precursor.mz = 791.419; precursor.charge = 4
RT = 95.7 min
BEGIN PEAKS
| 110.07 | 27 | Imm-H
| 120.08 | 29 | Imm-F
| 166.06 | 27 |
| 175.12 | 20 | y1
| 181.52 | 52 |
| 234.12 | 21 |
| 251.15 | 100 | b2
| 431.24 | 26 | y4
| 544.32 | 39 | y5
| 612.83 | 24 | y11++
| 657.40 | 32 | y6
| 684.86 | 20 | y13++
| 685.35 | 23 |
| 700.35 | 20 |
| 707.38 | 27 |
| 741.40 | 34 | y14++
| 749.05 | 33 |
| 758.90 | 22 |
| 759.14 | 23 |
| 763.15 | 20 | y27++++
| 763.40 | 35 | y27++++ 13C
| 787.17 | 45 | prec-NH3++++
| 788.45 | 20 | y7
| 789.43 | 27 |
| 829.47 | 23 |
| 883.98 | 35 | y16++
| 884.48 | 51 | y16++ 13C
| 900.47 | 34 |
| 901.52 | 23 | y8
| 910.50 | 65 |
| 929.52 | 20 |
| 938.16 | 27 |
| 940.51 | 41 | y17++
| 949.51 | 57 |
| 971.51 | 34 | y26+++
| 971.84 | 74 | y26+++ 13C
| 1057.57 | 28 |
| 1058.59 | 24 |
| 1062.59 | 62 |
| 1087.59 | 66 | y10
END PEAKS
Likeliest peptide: LHTLAFDENNKLWVLGSHGELMLLAANR
Estimated confidence: 90%
Not ruled out: nothing close
PTMs: none
Molecular formula: C142H224N40O40S
Calculated monoisotopic mass: 3161.6444 Da
Share of listed intensity explained: 56%
Protein match: Uncharacterized protein (TGME49_232130, A0A125YLA3)
Species: Toxoplasma gondii
Measured neutral mass: 3161.647 Da
Order not shown by the fragments: T3-K11, W13-V14, G16-S17, G19-E20, A25-N27

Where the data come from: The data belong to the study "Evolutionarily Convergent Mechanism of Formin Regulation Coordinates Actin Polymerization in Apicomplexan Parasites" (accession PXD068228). The sample analysed here came from Toxoplasma gondii ME49. Experimental condition: strain: ME49; extract: in-gel tryptic digest. Cleavage enzyme: trypsin. What were the spectra measured on? Orbitrap Eclipse.